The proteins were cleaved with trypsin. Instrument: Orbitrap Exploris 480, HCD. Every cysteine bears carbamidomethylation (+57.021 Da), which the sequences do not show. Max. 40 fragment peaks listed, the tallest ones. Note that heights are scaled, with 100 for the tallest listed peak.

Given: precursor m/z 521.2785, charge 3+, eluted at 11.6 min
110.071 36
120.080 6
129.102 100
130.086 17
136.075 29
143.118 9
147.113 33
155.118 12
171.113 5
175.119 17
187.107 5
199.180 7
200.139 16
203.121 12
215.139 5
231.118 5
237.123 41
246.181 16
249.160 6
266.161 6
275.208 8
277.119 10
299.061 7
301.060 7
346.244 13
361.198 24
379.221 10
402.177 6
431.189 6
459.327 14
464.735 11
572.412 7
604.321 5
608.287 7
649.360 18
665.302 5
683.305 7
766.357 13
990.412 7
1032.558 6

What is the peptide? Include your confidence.
TYHKESDELIAKK
Confidence: 0.99

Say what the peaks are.
m/z 129.102: y1-H2O
m/z 237.123: a2
m/z 110.071: imm. H
m/z 147.113: y1
m/z 136.075: imm. Y
m/z 649.360: y11++
m/z 130.086: y1-NH3
m/z 200.139: int. AK
m/z 459.327: y4
m/z 346.244: y3
m/z 275.208: y2
m/z 572.412: y5
m/z 990.412: b8
m/z 1032.558: y9
m/z 266.161: int. HK
m/z 402.177: b3
m/z 431.189: b7++

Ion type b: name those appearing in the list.
b3, b7 and b8.

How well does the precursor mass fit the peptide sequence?
Expected m/z 521.2789; deviation -0.7 ppm.